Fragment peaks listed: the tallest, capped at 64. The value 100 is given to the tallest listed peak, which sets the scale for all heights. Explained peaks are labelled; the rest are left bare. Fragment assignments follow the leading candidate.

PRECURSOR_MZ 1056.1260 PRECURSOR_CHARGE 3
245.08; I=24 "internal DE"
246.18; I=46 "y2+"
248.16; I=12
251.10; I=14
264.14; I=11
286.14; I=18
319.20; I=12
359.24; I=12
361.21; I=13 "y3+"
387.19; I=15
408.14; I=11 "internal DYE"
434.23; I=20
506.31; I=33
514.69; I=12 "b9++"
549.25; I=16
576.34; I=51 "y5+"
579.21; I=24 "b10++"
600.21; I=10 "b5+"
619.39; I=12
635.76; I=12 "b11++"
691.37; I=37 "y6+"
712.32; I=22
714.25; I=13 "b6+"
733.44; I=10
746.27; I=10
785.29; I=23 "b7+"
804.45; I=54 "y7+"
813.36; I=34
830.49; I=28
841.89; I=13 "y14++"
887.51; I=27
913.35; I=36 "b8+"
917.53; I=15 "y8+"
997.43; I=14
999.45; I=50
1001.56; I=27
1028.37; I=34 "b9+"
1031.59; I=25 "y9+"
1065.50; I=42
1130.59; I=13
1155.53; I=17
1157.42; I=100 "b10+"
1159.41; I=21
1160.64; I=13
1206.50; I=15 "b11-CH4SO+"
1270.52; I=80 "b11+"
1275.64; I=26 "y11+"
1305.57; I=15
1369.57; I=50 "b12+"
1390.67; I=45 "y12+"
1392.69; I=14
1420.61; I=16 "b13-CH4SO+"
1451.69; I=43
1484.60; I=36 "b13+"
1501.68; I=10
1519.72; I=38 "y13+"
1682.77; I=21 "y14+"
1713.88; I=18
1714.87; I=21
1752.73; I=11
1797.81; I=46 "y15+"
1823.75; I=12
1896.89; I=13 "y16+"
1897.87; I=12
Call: [Acetyl]-ASM[Oxidation]DHNAQDELVDYEDDENILDSKDVK (99%)
Modifications: acetylation on the N-terminus and oxidation on M3 | Formula: C130H200N34O56S | Theoretical neutral mass: 3165.3568 Da | Precursor error: -0.2 ppm | Cleavages seen: 19 of 26 | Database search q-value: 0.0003 | Protein: RNA helicase (PF3D7_0209800, Q9TY94) | Location: 2-28 | Taxon: Plasmodium falciparum | Neutral mass: 3165.356 Da | Order not shown by the fragments: A1-H5, D17-E18, S23-K24, V26-K27

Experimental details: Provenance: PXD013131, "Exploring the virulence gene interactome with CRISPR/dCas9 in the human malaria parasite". The biological material was derived from Plasmodium falciparum 3D7. Conditions of this sample: strain: 3D7. Protease: trypsin. Mass spectrometer Q Exactive HF-X, fragmentation HCD.